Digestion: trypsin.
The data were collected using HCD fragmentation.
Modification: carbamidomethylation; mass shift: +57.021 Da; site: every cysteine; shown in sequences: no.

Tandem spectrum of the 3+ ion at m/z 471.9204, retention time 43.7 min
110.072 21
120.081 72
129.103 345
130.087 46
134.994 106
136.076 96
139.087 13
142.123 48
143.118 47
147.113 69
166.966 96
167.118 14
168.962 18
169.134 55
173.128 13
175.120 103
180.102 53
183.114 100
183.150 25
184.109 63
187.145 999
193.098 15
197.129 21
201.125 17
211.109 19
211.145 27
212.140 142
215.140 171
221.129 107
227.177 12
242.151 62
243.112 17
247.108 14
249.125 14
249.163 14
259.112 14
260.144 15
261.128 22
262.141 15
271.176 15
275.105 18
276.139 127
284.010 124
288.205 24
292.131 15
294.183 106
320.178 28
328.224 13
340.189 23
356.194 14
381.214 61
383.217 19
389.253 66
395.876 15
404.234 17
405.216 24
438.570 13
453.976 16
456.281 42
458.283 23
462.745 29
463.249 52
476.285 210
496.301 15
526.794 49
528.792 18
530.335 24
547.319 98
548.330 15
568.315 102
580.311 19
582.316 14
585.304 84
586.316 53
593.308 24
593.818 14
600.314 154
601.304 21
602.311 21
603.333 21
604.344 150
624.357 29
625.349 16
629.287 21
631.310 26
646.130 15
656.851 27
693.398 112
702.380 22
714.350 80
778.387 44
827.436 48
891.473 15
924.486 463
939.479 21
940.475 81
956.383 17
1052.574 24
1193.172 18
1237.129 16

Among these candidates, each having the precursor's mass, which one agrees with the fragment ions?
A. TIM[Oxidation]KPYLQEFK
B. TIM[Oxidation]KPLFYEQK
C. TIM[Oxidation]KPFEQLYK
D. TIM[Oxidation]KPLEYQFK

D, that is, TIM[Oxidation]KPLEYQFK. Matched b and y ions stand at 10 for A, 10 for B, 9 for C and 12 for D.

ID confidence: 99%
Fragment annotation: 120.08 is immonium F; 129.10 is y1-H2O; 130.09 is y1-NH3; 136.08 is immonium Y; 147.11 is y1; 183.15 is int PL-CO; 187.15 is a2; 197.13 is b2-H2O; 211.15 is int PL; 215.14 is b2; 261.13 is int IM[Oxidation]; 276.14 is int M[Oxidation]K; 292.13 is int YQ; 294.18 is y2; 340.19 is int PLE; 404.23 is y3-H2O; 405.22 is y3-NH3; 462.75 is y7^2; 526.79 is y8^2; 568.32 is y9-CH4SO^2; 585.30 is y4; 600.31 is y9^2; 631.31 is int PLEYQ; 656.85 is y10^2; 714.35 is y5; 827.44 is y6; 924.49 is y7; 1052.57 is y8